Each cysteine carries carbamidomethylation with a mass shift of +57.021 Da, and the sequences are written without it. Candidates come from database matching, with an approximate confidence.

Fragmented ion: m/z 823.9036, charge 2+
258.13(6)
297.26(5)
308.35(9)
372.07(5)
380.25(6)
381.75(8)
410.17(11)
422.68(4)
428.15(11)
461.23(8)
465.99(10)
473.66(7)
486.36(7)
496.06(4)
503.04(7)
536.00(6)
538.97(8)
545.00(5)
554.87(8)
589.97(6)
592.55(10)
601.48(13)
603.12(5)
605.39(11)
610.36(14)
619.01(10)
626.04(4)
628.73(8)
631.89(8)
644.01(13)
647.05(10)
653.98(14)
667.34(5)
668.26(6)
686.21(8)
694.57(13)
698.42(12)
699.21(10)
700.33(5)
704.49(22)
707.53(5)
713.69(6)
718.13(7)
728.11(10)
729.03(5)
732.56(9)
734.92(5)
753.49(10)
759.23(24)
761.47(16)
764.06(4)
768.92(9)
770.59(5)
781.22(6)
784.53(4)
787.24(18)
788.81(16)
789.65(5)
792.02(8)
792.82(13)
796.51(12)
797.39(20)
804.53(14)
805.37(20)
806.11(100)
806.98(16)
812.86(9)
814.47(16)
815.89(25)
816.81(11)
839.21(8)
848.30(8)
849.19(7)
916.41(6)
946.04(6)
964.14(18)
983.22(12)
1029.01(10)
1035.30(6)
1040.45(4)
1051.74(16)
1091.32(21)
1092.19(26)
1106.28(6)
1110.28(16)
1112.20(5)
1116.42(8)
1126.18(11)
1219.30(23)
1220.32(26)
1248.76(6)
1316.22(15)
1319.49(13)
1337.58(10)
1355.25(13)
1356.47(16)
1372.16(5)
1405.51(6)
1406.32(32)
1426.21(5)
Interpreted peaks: 503.04 y5; 647.05 y7 +GS; 761.47 y8 +N; 848.30 y9 +S; 1091.32 y11 +EN; 1219.30 y12 +Q; 610.36 y12++; 1405.51 y14 +SV; 428.15 b4; 258.13 y3-NH3; 410.17 b4-H2O; 667.34 b6-H2O; 668.26 b6-NH3; 781.22 b7-H2O; 983.22 b9-NH3; 1040.45 b10-NH3
Top hit: LQSVQENSNGSDIAGK (confidence 99%)
Chemical formula: C66H111N21O28
Error: +1.2 ppm
Cleavages seen: 7 of 15
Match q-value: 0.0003
Protein: Sucrose-phosphate synthase (KP509_18G044300, A0A8T2SQR9)
Protein's organism: Ceratopteris richardii
Observed mass: 1645.793 Da
Residues whose order the peaks leave open: L1-Q2, S3-V4, E6-N7, G10-S11, D12-K16

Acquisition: The sample was obtained from Ceratopteris richardii. Sample details: run type: fraction series; material: frond extract; extract: native extract, size exclusion chromatography. The proteins were cleaved with trypsin. MS used: Orbitrap Fusion. MS2 resolution: low (0.5 m/z tolerance).